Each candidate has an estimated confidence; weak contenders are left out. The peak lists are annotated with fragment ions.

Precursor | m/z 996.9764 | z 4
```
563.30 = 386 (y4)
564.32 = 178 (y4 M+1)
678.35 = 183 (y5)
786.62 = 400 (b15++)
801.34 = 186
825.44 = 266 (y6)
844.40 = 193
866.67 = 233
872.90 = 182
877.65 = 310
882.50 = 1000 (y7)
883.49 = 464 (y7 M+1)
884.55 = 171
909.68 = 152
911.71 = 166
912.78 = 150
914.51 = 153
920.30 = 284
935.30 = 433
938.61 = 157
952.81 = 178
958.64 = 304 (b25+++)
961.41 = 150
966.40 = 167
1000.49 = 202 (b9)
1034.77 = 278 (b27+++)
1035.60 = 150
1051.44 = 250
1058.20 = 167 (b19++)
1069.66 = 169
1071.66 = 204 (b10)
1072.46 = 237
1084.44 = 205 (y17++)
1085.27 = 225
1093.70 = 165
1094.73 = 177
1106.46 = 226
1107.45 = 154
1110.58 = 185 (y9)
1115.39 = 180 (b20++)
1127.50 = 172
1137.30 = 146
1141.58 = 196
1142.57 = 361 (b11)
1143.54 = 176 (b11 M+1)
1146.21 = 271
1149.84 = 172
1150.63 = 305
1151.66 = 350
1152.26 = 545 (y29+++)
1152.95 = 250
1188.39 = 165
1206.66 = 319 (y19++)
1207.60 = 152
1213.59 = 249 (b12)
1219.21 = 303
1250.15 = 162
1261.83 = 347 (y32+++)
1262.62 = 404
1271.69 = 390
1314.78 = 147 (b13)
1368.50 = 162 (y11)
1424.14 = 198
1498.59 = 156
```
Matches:
1. SLESLHSFVAAATKELMWLNEKEEEEVGFDWSDR via the M+2 peak (high)
Molecular formula: C177H264N44O59S
Calculated mass: 3981.8731 Da
Intensity explained: 44%
Cleavages seen: 17 of 33
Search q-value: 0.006
Source protein: Plectin (PLEC, Q15149)
Measured neutral mass: 3983.876 Da (M+2 peak)
Residues the ladder does not order: S1-L2, E3-L5, H6-V9, K14-E15, L16-M17, W18-L19, E21-E23, E26-V27, W31-R34

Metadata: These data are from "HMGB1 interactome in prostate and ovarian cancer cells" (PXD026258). Biological source: Homo sapiens. Sample conditions: material: cancer cells. Digestion protease: trypsin. Acquired on LTQ Orbitrap Velos with CID. Fragment tolerance: 0.5 m/z.